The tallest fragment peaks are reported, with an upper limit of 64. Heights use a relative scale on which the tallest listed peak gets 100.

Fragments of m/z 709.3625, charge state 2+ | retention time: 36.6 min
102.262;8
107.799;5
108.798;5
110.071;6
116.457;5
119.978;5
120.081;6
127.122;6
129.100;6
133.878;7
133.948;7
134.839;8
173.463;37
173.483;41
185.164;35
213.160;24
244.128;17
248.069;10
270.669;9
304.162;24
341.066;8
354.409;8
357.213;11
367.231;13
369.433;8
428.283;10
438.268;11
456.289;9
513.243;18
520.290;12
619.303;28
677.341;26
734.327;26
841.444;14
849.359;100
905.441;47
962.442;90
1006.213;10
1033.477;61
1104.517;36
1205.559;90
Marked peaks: y7 at 849.359, y8 at 962.442, y11 at 1205.559, y9 at 1033.477, y10 at 1104.517, a2 at 185.164, y5 at 619.303, y6 at 734.327, y2 at 304.162, b2 at 213.160, int. TAA at 244.128, b4-H2O at 367.231, int. TAAI at 357.213, b5-H2O at 438.268, b5 at 456.289
Assignment: IVTAAIDDSLDER (firm, 99%)
Molecular formula: C59H100N16O24
Calculated mass: 1416.7096 Da
Error: +0.6 ppm
Cleavages seen: 8 of 12
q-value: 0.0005
Protein: uracil phosphoribosyltransferase (SJAG_04354, B6K6L9)
Order taken from the database: I1-V2, S9-D11, E12-R13

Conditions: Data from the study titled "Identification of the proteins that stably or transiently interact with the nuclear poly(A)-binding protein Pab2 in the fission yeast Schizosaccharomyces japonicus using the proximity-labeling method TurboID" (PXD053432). Sample from Schizosaccharomyces japonicus. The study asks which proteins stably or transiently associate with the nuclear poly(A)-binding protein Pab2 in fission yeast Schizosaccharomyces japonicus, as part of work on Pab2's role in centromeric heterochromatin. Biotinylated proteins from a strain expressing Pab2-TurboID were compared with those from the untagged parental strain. Experimental condition: material: vegetative cells; genotype: parental strain (untagged); treatment: no bait (parental control); extract: streptavidin enrichment of biotinylated proteins. The peptides result from digestion with trypsin. These are HCD spectra acquired on Orbitrap Fusion.